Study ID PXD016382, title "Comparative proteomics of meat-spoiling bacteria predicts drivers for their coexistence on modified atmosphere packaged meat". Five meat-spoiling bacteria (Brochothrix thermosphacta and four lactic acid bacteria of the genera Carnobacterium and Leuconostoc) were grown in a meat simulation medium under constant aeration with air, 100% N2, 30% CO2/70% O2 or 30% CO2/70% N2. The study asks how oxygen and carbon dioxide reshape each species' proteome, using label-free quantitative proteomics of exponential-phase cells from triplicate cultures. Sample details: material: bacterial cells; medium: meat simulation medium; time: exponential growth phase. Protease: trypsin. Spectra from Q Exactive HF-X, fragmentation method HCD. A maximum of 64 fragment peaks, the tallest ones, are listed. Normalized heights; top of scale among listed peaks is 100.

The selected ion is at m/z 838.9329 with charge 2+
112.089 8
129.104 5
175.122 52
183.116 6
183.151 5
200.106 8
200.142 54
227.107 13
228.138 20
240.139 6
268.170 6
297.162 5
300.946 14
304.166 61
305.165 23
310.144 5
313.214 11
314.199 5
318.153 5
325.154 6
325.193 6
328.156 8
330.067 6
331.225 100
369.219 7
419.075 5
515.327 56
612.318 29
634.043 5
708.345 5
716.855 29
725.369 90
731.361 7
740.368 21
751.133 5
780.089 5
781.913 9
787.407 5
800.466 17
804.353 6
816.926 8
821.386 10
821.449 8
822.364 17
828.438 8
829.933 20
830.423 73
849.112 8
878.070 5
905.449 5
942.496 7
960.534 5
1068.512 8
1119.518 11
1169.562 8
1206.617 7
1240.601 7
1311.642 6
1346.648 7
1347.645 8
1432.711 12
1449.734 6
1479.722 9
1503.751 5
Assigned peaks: 331.23 -> y2, 725.37 -> y12^2, 830.42 -> precursor-NH3^2, 200.14 -> a2, 175.12 -> y1, 716.86 -> y12-NH3^2, 612.32 -> y10^2, 228.14 -> b2, 829.93 -> precursor-H2O^2, 227.11 -> internal-PE, 1432.71 -> y12-NH3, 313.21 -> y2-H2O, 781.91 -> y13^2, 1347.65 -> b12 13C, 328.16 -> internal-PET, 200.11 -> internal-AQ, 112.09 -> immonium R-NH3, 942.50 -> y8-NH3, 1346.65 -> b12, 1206.62 -> y10-NH3, 1449.73 -> y12, 325.19 -> b3, 310.14 -> internal-PET-H2O, 314.20 -> y2-NH3
Leading candidate: NLPETYNAQSLDRR (prob. 90%)
Mods: none
Elemental formula: C70H113N23O25
Error: +14.0 ppm
Bonds covered: 6 of 13
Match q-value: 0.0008
Protein's organism: Brochothrix thermosphacta
Measured neutral mass: 1675.851 Da
Stretches of unproven order: T5-D12